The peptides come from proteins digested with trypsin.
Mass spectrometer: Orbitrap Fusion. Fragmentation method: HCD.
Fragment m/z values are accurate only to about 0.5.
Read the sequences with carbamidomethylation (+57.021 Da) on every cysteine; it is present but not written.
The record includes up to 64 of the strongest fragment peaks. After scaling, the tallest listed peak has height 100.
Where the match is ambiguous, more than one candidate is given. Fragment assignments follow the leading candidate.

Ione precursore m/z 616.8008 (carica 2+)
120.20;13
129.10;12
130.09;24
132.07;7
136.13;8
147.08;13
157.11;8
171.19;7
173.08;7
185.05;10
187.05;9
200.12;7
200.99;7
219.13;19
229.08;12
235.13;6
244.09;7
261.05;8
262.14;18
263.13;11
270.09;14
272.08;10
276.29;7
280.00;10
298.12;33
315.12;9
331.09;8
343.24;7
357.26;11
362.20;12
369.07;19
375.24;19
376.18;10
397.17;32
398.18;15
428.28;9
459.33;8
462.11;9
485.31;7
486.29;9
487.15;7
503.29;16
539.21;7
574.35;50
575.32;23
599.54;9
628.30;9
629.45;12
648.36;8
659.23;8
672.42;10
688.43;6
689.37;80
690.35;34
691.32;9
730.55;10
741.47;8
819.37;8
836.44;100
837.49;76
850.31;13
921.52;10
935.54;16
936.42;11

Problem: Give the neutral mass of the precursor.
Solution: The m/z less the proton mass (1.00728), all multiplied by 2, is 1231.587 Da.

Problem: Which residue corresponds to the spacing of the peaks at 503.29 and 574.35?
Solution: Observed 71.06, residue mass 71.04, matched to alanine (A).

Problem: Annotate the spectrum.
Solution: y1+ +K = 147.08, y2+ +D = 262.14, y3+ +L = 375.24, y4+ +Q = 503.29, y5+ +A = 574.35, y6+ +D = 689.37, y7+ +F = 836.44, y8+ +V = 935.54, b2+ +[Gln->pyro-Glu]-QW = 298.12, b3+ +V = 397.17, b5+ +FD = 659.23, y1-H2O+ = 129.10, y1-NH3+ = 130.09, y2-H2O+ = 244.09, y3-H2O+ = 357.26, y4-H2O+ = 485.31, y4-NH3+ = 486.29, y7-NH3+ = 819.37, y8-H2O++ = 459.33, a2+ = 270.09, Imm-F = 120.20, y5+ isotope = 575.32, y6+ isotope = 690.35, y8+ isotope = 936.42

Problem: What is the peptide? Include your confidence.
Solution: [Gln->pyro-Glu]-QWVFDAQLDK (firm)

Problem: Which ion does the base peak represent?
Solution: m/z 836.44 is y7+: the last 7 residues (FDAQLDK), charge 1+.

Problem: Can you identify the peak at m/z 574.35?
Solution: The ion observed at m/z 574.35 is y5+. It represents the last 5 residues (AQLDK), charge 1+.

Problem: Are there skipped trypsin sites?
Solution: No missed cleavages.